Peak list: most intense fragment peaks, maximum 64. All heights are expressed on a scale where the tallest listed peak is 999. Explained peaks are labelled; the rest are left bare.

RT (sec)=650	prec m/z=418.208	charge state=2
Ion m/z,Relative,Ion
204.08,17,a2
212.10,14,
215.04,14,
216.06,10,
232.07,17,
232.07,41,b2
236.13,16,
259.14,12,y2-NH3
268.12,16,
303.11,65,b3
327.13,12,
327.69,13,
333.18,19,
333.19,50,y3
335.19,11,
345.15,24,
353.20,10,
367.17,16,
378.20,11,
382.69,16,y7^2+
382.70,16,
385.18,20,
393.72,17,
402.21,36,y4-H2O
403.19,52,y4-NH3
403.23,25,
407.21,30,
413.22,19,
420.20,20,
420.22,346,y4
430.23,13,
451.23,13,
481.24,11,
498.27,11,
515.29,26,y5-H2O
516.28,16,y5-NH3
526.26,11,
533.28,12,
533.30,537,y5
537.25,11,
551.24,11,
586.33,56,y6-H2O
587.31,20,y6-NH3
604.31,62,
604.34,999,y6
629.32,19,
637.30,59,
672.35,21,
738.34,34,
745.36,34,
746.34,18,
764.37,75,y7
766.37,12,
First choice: AC[+57.0215]ALSGTR
P(correct): 0.99
Other candidates: n/a
PTMs: carbamidomethylation on C2 | Elemental formula: C32H58N12O12S | Calculated monoisotopic mass: 834.4018 Da | Cleavages seen: 5 of 7 | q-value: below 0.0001 | From protein: Arginine N-succinyltransferase, beta chain (CCNA_00617, A0A0H3C7E0) | Position in protein: 206-213 | Species: Caulobacter vibrioides | Neutral mass: 834.401 Da | Order not shown by the fragments: G6-R8

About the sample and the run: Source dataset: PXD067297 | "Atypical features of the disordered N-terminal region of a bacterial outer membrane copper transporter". The sample is from Caulobacter vibrioides NA1000. Sample conditions: strain: NA1000; medium: PYE. Proteins were cut into peptides with trypsin. Analysis was carried out on timsTOF Pro.